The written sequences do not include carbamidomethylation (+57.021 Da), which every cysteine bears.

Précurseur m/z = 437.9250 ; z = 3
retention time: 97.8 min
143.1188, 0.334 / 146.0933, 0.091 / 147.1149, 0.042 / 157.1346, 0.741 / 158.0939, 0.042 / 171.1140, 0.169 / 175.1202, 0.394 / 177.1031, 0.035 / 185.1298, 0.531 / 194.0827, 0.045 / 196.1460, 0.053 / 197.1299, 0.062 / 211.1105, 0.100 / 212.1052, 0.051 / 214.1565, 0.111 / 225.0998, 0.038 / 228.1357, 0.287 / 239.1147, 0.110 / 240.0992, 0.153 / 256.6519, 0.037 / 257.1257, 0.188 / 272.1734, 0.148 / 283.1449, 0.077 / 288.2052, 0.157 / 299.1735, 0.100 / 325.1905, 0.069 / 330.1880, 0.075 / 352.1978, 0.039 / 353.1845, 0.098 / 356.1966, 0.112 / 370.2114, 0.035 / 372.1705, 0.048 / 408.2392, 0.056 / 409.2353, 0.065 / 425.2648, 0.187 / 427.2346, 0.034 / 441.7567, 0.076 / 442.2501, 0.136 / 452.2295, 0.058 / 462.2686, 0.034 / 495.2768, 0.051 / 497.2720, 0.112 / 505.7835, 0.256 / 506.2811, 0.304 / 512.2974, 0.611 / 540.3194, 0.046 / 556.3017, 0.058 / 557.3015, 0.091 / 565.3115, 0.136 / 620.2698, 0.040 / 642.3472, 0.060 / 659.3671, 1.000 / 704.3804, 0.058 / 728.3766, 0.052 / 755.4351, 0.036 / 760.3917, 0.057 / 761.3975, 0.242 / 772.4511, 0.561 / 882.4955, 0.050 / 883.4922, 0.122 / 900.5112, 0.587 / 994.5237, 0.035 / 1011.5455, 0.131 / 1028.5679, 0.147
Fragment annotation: 143.1188 -> int(AV-CO); 157.1346 -> a2; 158.0939 -> y1-NH3; 171.1140 -> int(AV); 175.1202 -> y1; 185.1298 -> b2; 225.0998 -> int(SH); 228.1357 -> int(VQ); 256.6519 -> y4(2+); 257.1257 -> int(QQ); 288.2052 -> y2; 299.1735 -> int(AVQ); 330.1880 -> y5(2+); 356.1966 -> int(VQQ); 370.2114 -> int(QQI); 372.1705 -> int(FSH); 408.2392 -> y3-NH3; 425.2648 -> y3; 427.2346 -> int(AVQQ); 441.7567 -> y7-H2O(2+); 442.2501 -> y7-NH3(2+); 505.7835 -> y8-H2O(2+); 506.2811 -> y8-NH3(2+); 512.2974 -> y4; 540.3194 -> b5; 659.3671 -> y5; 772.4511 -> y6; 882.4955 -> y7-H2O; 883.4922 -> y7-NH3; 900.5112 -> y7; 1011.5455 -> y8-NH3; 1028.5679 -> y8
First choice: LAVQQIFSHLR (0.99)
PTMs: none
Molecular formula: C60H98N18O15
Theoretical neutral mass: 1310.7459 Da
Precursor mass error: +5.5 ppm
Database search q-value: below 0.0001
Observed mass: 1310.753 Da
Residues the ladder does not order: L1-A2

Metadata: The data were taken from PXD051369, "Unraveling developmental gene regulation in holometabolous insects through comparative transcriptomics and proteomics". The sample was prepared from Bombyx mori. Sample conditions: material: whole animal; time: egg, freshly laid (white); stage: egg. Digested with trypsin. Instrument: Orbitrap Exploris 480, HCD.